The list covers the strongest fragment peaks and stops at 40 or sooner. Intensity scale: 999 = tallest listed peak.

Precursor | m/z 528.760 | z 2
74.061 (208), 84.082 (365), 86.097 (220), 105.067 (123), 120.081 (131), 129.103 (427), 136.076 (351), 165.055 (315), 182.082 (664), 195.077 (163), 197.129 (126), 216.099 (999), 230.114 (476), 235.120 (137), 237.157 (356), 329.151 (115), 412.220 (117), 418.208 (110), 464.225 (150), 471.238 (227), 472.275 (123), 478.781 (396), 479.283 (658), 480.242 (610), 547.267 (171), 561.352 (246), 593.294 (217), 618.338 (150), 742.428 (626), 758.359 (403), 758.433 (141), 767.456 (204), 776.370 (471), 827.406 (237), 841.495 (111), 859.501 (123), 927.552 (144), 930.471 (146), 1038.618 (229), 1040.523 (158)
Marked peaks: 74.061 -> a1 | 136.076 -> imm. Y | 182.082 -> y1 | 230.114 -> b2 | 464.225 -> b4 | 547.267 -> internal-PHPNT | 593.294 -> y5 | 758.359 -> b7-H2O | 776.370 -> b7 | 827.406 -> y7
First choice: TQPHPNTVY (confidence 0.99)
PTMs: none
Calculated mass: 1055.5036 Da
Matched intensity: 30%
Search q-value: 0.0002
Protein: Stathmin-3 (STMN3, Q9NZ72)
Protein positions: 27-35
Species: Homo sapiens
Residues the ladder does not order: T1-Q2, P3-H4, P5-T7
Further peaks fit a co-eluting peptide: SQVPVKHVY [z=2] - 216.099 -> b2 | 412.220 -> b4 | 418.208 -> y3 | 742.428 -> y6 | 841.495 -> y7

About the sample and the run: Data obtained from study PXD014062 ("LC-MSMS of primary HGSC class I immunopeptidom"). Sample source (organism): Homo sapiens. Recorded for this sample: material: ovarian tumor tissue; clinical group: high-grade serous ovarian carcinoma; extract: MHC class I immunoprecipitated peptides (W6/32). The samples were not digested with a protease. Measurements were performed with Q Exactive HF as the instrument.